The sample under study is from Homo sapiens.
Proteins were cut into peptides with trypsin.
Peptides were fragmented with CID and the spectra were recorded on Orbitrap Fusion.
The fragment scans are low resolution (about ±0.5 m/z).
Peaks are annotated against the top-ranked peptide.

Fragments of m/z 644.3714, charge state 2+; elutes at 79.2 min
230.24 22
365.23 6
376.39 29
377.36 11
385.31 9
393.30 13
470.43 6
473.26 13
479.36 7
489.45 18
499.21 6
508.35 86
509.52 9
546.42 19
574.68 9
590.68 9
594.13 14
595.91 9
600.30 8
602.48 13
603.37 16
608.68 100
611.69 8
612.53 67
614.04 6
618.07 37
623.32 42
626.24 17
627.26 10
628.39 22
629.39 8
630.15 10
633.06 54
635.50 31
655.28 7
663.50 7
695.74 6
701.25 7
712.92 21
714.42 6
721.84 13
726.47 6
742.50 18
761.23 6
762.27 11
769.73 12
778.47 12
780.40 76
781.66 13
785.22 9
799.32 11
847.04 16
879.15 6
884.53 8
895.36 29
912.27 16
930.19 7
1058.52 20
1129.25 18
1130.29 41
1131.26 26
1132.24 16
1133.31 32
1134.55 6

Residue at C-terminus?
Residue: lysine (K).

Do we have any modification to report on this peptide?
Yes, as follows: a TMT 6/10/11-plex tag on the N-terminus and a TMT 6/10/11-plex tag on K7.

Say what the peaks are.
376.39 is y1 +K[TMT6plex], 489.45 is y2 +L, 546.42 is y3 +G, 780.40 is y5 +FS, 895.36 is y6 +D, 393.30 is b1 +[TMT6plex]-Y, 508.35 is b2 +D, 655.28 is b3 +F, 742.50 is b4 +S, 799.32 is b5 +G, 365.23 is a1, 714.42 is a4, 635.50 is precursor-18^2, 509.52 is b2 iso1

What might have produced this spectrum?
[TMT6plex]-YDFSGLK[TMT6plex] - 0.99